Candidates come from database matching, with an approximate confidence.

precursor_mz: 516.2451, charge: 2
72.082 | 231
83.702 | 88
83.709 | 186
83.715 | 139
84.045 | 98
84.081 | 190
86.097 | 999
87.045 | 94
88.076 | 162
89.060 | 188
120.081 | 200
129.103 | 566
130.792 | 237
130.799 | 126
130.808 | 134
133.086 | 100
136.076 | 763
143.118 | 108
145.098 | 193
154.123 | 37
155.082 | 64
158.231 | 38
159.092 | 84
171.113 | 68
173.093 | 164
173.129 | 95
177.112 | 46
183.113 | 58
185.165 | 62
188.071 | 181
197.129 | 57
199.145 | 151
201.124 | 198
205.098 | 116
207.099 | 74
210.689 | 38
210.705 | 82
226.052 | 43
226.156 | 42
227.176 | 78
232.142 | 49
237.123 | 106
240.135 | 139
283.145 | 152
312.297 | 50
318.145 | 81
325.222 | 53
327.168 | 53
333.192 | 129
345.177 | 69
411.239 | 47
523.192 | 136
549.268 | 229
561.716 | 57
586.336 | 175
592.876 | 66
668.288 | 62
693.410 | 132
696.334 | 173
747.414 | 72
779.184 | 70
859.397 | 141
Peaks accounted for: 205.098 y1 | 333.192 y2 | 549.268 y4 | 696.334 y5 | 859.397 y6 | 173.093 b2 | 155.082 b2-H2O | 318.145 b3-H2O | 145.098 a2 | 327.168 internal SEK-H2O | 345.177 internal SEK | 84.045 Imm-E-H2O | 84.081 Imm-K-NH3 | 120.081 Imm-F | 136.076 Imm-Y | 159.092 Imm-W
Ranked matches:
1) ATYFSEKW (0.99)
Mods: none
Theoretical neutral mass: 1030.4760 Da
Error: -0.3 ppm
Matched intensity: 31%
Cleavages seen: 5 of 7
Protein: COMM domain-containing protein 7 (COMMD7, Q86VX2)
Measured neutral mass: 1030.476 Da
Order not fixed by the main ion series: A1-T2, S5-E6

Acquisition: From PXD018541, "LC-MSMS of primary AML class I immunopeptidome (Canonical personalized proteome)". Sample source (organism): Homo sapiens. Experimental condition: material: leukemic blasts; clinical group: acute myeloid leukemia; extract: MHC class I peptides. Keep in mind that nobody digested this sample with a protease before measuring it. Run on Q Exactive HF.